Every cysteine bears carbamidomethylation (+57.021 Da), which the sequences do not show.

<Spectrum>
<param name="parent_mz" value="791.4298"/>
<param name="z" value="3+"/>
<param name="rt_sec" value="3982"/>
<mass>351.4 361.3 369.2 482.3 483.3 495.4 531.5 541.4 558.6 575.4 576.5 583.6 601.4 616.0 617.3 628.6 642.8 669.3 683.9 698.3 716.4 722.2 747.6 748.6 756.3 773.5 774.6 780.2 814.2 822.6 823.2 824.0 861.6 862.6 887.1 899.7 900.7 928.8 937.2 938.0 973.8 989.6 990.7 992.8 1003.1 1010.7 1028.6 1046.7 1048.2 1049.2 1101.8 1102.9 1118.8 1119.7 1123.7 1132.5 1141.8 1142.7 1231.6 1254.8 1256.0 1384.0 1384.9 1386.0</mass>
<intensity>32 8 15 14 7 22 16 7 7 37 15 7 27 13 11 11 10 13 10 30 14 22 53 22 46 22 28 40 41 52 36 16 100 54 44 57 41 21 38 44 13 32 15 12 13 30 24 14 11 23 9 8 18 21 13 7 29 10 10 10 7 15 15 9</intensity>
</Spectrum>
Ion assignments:
361.3	y3
369.2	b4
482.3	b5-H2O
495.4	y9++
575.4	y5
576.5	y5 isotope
601.4	b6
747.6	y7 or b14-H2O++
756.3	b14++
822.6	y15++
861.6	y8
862.6	y8 isotope
899.7	b17++
937.2	y17++
989.6	y9
990.7	y9 isotope
1010.7	b10-H2O
1028.6	b10
1048.2	b20-H2O++
1118.8	y10
1123.7	b11-H2O
1141.8	b11
1142.7	b11 isotope
1254.8	b12
1256.0	b12 isotope
Leading candidate: (-17.03)-QVASMTKPTTIIEKNGDTITIK (99%)
Mods: cyclisation to pyroglutamate on the N-terminus | Formula: C103H178N26O35S | Calculated mass: 2371.2669 Da | Bond coverage: 11 of 21 | Precursor neutral mass: 2371.268 Da | Order not fixed by the main ion series: Q1-S4, P8-T10, N15-D17, T18-I19, T20-K22

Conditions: Enzyme used for proteolysis: trypsin. Fragments were measured at unit resolution, so match them within 0.5 m/z.